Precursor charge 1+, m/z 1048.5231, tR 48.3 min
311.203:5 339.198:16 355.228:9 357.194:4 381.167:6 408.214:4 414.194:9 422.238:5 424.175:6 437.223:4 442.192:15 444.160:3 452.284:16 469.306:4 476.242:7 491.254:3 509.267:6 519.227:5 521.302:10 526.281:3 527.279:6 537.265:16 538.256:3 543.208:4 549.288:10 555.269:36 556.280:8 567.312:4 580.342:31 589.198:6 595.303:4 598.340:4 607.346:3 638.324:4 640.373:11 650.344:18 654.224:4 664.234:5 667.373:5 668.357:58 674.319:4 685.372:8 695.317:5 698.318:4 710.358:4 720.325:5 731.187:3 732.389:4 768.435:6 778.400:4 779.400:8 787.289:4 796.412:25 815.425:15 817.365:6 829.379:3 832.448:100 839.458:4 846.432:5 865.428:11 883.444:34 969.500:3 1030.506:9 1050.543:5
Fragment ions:
y3 381.167
y5 607.346
y8 832.448
b5 442.192
b6 555.269
b7 668.357
b8 796.412
b9 883.444
y4-H2O 476.242
y8-NH3 815.425
b5-H2O 424.175
b6-H2O 537.265
b7-H2O 650.344
b8-H2O 778.400
b8-NH3 779.400
b9-H2O 865.428
a5 414.194
a6 527.279
parent-H2O 1030.506
internal PGAI 339.198
internal ILQ 355.228
internal PGAIL 452.284
internal PGAILQ 580.342
b6 iso1 556.280
Candidate: DTPGAILQSF
Certainty: 0.99
Elemental formula: C47H73N11O16
Calculated mass: 1047.5237 Da
Bonds covered: 6 of 9
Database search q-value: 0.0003

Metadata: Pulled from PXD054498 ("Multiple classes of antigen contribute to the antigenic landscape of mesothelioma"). The material is from Homo sapiens. Sample conditions: material: pleural effusion cells; clinical group: epithelioid malignant pleural mesothelioma; extract: HLA class I peptides (W6/32 immunoprecipitation). The workflow contained no protease digestion step. Spectrometer: Bruker Daltonics timsTOF series.